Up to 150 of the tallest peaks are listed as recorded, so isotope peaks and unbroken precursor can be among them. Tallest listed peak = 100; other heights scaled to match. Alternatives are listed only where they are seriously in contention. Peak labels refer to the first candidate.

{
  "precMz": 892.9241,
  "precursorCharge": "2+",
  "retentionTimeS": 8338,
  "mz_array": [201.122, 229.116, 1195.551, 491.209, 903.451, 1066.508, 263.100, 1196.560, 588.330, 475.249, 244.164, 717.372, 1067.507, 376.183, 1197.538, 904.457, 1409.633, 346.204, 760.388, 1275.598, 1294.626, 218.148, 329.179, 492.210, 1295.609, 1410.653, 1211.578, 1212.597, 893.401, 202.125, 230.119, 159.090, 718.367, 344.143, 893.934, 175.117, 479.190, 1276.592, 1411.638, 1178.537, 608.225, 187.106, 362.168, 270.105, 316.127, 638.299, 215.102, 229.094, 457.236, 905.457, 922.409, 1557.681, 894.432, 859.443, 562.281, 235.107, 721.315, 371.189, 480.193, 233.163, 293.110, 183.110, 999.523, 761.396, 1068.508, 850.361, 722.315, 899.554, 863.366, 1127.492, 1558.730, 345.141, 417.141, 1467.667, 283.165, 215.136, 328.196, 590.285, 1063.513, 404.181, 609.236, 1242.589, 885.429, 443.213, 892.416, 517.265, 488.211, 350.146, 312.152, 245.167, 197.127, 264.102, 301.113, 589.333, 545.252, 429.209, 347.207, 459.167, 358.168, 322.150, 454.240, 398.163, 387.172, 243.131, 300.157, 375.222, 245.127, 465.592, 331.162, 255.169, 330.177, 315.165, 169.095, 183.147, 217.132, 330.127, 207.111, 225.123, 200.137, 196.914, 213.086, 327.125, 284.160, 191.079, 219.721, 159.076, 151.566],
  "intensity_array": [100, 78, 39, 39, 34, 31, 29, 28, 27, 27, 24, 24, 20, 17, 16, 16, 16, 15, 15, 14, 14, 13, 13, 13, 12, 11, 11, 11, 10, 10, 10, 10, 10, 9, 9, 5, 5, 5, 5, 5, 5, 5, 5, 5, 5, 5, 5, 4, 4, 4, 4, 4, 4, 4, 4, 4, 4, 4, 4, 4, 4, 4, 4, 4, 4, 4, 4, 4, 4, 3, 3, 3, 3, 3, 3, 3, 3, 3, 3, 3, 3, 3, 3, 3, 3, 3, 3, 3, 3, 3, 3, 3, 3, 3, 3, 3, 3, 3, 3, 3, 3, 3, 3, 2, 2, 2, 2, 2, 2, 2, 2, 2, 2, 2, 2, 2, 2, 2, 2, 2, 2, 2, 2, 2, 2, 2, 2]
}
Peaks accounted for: 218.148: y(2) +AK, 346.204: y(3) +Q, 475.249: y(4) +E, 588.330: y(5) +L, 717.372: y(6) +E, 903.451: y(7) +W, 1066.508: y(8) +Y, 1195.551: y(9) +E, 1294.626: y(10) +V, 1409.633: y(11) +D, 229.116: b(2) +DL, 376.183: b(3) +F, 491.209: b(4) +D, 590.285: b(5) +V, 200.137: y(2)-18, 328.196: y(3)-18, 329.179: y(3)-17, 457.236: y(4)-18, 885.429: y(7)-18, 1178.537: y(9)-17, 358.168: b(3)-18, 201.122: a(2), 562.281: a(5), 187.106: internal DV-28, 215.102: internal DV, 215.136: internal EL-28, 225.123: internal EL-18, 235.107: internal FD-28, 243.131: internal EL, 263.100: internal FD, 293.110: internal EY, 316.127: internal WE, 322.150: internal YW-28, 344.143: internal DVE, 350.146: internal YW, 362.168: internal FDV, 371.189: internal LEQ, 429.209: internal WEL, 479.190: internal EYW, 159.090: immonium W, 202.125: a(2) 13C, 230.119: b(2) 13C, 264.102: internal FD 13C, 347.207: y(3) 13C, 492.210: b(4) 13C, 589.333: y(5) 13C, 904.457: y(7) 13C, 905.457: y(7) 13C2, 1067.507: y(8) 13C, 1068.508: y(8) 13C2, 1196.560: y(9) 13C
Top candidate: DLFDVEYWELEQAK
Confidence: secure, 99%
Mods: none; Chemical formula: C83H117N17O27; Precursor error: +1.8 ppm; Share of listed intensity explained: 68%; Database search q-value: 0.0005; Order taken from the database: D1-L2, A13-K14

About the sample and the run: The protease used was trypsin. Instrument used: Q Exactive. Fragmentation used: HCD.